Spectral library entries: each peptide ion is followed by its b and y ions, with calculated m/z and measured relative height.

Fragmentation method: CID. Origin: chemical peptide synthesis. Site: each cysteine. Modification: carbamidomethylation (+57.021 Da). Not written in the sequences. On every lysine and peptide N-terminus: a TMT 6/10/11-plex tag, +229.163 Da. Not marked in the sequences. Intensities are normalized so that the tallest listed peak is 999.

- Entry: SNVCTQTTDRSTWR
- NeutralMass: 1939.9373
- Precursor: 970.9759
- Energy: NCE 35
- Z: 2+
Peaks
431.25[45] <b2>
530.31[91] <b3>
549.28[318] <y4>
690.34[91] <b4>
705.38[545] <y5>
706.32[182] <y11^2>
755.86[45] <y12^2>
790.88[45] <b12^2>
791.39[45] <b5>
883.92[409] <b13^2>
919.45[182] <b6>
921.45[45] <y7>
1020.50[91] <b7>
1121.55[45] <b8>
1236.57[999] <b9>
1392.67[45] <b10>
1766.83[91] <b13>

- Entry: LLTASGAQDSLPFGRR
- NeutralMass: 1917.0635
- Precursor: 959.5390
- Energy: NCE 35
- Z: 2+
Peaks
331.22[10] <y2>
343.25[70] <b1>
456.34[110] <b2>
474.26[10] <y8^2>
557.39[110] <b3>
602.32[20] <y11^2>
628.42[90] <b4>
632.36[50] <y5>
681.35[20] <y13^2>
715.46[120] <b5>
731.87[30] <y14^2>
745.45[50] <y6>
772.48[110] <b6>
788.42[80] <y15^2>
832.48[579] <y7>
843.51[150] <b7>
872.48[220] <b15^2>
947.51[10] <y8>
971.57[60] <b8>
1075.56[20] <y9>
1086.60[999] <b9>
1146.60[10] <y10>
1173.63[60] <b10>
1203.62[20] <y11>
1286.72[100] <b11>
1290.65[20] <y12>
1361.69[20] <y13>
1462.74[20] <y14>
1575.82[20] <y15>
1587.86[10] <b14>
1743.96[160] <b15>

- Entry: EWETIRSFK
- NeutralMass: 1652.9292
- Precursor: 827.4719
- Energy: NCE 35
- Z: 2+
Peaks
359.21[140] <b1>
376.28[260] <y1>
440.28[10] <y5^2>
490.81[200] <y6^2>
522.79[40] <b6^2>
523.34[120] <y2>
545.29[70] <b2>
566.30[30] <b7^2>
610.38[200] <y3>
639.84[60] <b8^2>
648.37[999] <y8^2>
674.33[240] <b3>
766.48[110] <y4>
775.38[150] <b4>
879.56[80] <y5>
888.47[80] <b5>
980.61[240] <y6>
1044.57[100] <b6>
1109.65[150] <y7>
1131.60[20] <b7>
1278.67[190] <b8>
1295.73[240] <y8>

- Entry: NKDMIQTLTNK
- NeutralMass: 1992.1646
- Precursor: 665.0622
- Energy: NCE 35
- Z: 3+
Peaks
344.21[30] <b1>
351.24[50] <b2^2>
352.73[10] <y4^2>
376.28[180] <y1>
403.25[10] <y5^2>
408.75[999] <b3^2>
467.28[10] <y6^2>
474.27[330] <b4^2>
490.32[300] <y2>
523.82[10] <y7^2>
530.81[490] <b5^2>
591.37[809] <y3>
594.84[639] <b6^2>
645.37[659] <b7^2>
646.86[70] <y9^2>
701.91[579] <b8^2>
704.45[300] <y4>
752.43[220] <b9^2>
805.50[340] <y5>
809.46[200] <b10^2>
816.50[60] <b3>
825.49[30] <y10^2>
933.56[180] <y6>
947.54[50] <b4>
1046.64[50] <y7>
1060.62[100] <b5>
1177.68[200] <y8>
1188.68[40] <b6>
1289.73[10] <b7>
1402.81[10] <b8>